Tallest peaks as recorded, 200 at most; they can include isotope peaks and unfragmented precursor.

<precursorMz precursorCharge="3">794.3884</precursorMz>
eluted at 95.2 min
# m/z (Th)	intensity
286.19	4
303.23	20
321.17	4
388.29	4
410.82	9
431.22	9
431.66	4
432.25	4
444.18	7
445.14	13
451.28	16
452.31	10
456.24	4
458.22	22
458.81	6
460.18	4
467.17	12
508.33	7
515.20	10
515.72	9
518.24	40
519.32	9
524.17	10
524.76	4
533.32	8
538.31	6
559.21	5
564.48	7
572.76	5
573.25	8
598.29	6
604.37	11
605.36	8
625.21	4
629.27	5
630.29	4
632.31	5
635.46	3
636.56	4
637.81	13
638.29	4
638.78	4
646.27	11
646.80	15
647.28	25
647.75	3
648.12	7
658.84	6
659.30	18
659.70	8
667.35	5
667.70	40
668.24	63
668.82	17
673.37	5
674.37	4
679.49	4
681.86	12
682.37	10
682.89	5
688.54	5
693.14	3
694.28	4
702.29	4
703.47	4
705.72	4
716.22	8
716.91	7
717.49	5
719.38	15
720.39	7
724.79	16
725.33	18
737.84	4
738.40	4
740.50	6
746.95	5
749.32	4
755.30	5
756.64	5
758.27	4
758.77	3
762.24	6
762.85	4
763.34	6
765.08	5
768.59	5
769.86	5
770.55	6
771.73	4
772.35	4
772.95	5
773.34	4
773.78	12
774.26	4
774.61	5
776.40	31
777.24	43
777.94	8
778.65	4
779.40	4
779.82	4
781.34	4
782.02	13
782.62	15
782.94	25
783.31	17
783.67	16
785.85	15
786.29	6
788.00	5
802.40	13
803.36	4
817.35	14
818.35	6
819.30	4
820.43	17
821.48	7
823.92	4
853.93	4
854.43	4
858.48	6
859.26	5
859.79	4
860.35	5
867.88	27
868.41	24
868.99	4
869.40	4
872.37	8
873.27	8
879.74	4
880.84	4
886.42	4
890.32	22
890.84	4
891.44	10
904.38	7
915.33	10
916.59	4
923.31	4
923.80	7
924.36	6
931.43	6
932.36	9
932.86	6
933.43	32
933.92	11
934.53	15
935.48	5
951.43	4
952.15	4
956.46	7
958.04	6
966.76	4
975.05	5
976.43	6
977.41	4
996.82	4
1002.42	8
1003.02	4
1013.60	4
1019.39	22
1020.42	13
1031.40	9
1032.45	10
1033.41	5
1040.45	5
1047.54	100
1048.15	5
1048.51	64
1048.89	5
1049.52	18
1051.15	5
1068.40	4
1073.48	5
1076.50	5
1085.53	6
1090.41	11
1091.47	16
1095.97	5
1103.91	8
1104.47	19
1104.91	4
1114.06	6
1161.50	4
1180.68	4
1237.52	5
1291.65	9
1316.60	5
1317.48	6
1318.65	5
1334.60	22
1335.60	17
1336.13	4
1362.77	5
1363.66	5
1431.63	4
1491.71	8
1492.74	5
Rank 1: [TMTpro]-DLADTLNPFAENEESQQR (near certain, 99%)
PTMs: a TMTpro tag on the N-terminus
Calculated monoisotopic mass: 2380.1467 Da
Precursor mass error: -1.4 ppm
Share of listed intensity explained: 35%
Backbone bonds with an ion: 16 of 17
Protein: Rap guanine nucleotide exchange factor 5 (RAPGEF5, Q92565)
Position in protein: 320-337
Taxon: Homo sapiens
Observed mass: 2380.143 Da
Peak identities: [(303.23, "y2"), (431.22, "y3"), (518.24, "y4"), (519.32, "y4 M+1"), (533.32, "b2"), (604.37, "b3"), (646.80, "b9^2+"), (647.28, "y5"), (668.24, "y11^2+"), (681.86, "b10^2+"), (719.38, "b4"), (720.39, "b4 M+1"), (724.79, "y12^2+"), (776.40, "y6"), (802.40, "b5-H2O"), (820.43, "b5"), (821.48, "b5 M+1"), (867.88, "b13^2+"), (872.37, "y7-H2O"), (890.32, "y7"), (932.36, "b14^2+"), (933.43, "b6"), (1002.42, "y8-NH3"), (1019.39, "y8"), (1020.42, "y8 M+1"), (1047.54, "b7"), (1090.41, "y9"), (1104.47, "b17^2+"), (1237.52, "y10"), (1291.65, "b9"), (1334.60, "y11"), (1335.60, "y11 M+1"), (1362.77, "b10"), (1363.66, "b10 M+1"), (1491.71, "b11"), (1492.74, "b11 M+1")]

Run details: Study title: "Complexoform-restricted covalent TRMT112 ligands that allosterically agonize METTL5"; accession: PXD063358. Derived from Homo sapiens. Proteins were subjected to digestion with trypsin. Fragmented by CID. Fragments were measured at unit resolution, so match them within 0.5 m/z.